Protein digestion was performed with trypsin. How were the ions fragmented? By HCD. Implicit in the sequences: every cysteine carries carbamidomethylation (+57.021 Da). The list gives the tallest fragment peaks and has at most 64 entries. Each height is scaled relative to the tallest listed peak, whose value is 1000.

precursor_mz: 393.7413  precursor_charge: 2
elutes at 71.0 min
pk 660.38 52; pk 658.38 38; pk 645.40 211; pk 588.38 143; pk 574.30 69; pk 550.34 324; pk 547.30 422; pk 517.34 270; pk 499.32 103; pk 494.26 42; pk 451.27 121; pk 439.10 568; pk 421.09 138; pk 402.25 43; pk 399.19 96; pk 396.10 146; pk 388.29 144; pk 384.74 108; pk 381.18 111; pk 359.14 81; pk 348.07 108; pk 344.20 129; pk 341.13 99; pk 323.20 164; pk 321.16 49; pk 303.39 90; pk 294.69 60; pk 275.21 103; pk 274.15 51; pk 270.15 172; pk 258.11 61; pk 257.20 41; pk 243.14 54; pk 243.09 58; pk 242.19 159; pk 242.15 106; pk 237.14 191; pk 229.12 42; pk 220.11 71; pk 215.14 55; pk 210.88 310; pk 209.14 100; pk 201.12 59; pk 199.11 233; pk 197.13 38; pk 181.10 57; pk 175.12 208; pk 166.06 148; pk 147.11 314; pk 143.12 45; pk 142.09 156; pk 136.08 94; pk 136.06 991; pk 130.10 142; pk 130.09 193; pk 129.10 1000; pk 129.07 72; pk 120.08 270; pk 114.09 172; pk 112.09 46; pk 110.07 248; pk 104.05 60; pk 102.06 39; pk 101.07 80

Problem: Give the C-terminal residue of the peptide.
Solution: Lysine, written K.

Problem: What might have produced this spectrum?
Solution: [Formyl]-LGAELKK
Assignment confidence: probable

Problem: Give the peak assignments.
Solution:
147.11	y1 +K
275.21	y2 +K
388.29	y3 +L
517.34	y4 +E
588.38	y5 +A
294.69	y5 2+
645.40	y6 +G
323.20	y6 2+
142.09	b1 +[Formyl]-L
199.11	b2 +G
270.15	b3 +A
399.19	b4 +E
129.10	y1-H2O
130.09	y1-NH3
257.20	y2-H2O
499.32	y4-H2O
181.10	b2-H2O
381.18	b4-H2O
494.26	b5-H2O
114.09	a1
242.15	a3
384.74	precursor-H2O 2+
258.11	int GAE
102.06	immonium E

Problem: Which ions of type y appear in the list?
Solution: y1, y2, y3, y4, y5 and y6.

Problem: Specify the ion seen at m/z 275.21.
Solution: Ion: y2. m/z: 275.21. Corresponds to the last 2 residues (KK), charge 1+.

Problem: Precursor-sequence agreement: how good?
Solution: Referenced to the computed m/z of 393.7396, the error is +4.2 ppm.

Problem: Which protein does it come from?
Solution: Adenylate kinase 2 (Ak2, Q9U915), residues 63 to 69.